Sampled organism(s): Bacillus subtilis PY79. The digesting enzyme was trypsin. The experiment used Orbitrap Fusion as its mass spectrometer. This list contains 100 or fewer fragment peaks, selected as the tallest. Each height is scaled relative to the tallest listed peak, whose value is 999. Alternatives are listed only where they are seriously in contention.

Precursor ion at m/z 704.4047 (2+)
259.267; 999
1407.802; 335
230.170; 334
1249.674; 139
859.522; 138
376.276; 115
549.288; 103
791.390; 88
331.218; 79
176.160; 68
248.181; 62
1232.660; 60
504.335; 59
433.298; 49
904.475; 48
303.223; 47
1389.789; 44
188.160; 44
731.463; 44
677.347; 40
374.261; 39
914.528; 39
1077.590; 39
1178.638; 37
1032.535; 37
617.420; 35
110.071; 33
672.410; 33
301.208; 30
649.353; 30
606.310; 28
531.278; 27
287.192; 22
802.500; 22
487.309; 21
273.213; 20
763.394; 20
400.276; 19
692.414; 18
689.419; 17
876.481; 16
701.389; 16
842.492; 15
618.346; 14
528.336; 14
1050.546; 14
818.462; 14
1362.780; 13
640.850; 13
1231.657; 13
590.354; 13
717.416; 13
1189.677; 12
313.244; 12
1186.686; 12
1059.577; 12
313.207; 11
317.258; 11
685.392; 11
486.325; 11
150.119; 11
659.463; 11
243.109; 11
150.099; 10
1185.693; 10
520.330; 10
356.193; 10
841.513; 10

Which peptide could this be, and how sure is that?
[+229.1629]-TW[+31.9898]GANLQK[+229.1629]
How sure: 90%

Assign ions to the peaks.
376.276 y1 | 504.335 y2 | 617.420 y3 | 731.463 y4 | 802.500 y5 | 859.522 y6 | 1077.590 y7 | 331.218 b1 | 549.288 b2 | 606.310 b3 | 677.347 b4 | 791.390 b5 | 904.475 b6 | 1032.535 b7 | 486.325 y2-18 | 487.309 y2-17 | 842.492 y6-17 | 531.278 b2-18 | 303.223 a1 | 649.353 a4 | 763.394 a5 | 876.481 a6 | 1407.802 parent | 243.109 int(GAN) | 356.193 int(NLQ) | 230.170 cleaved tag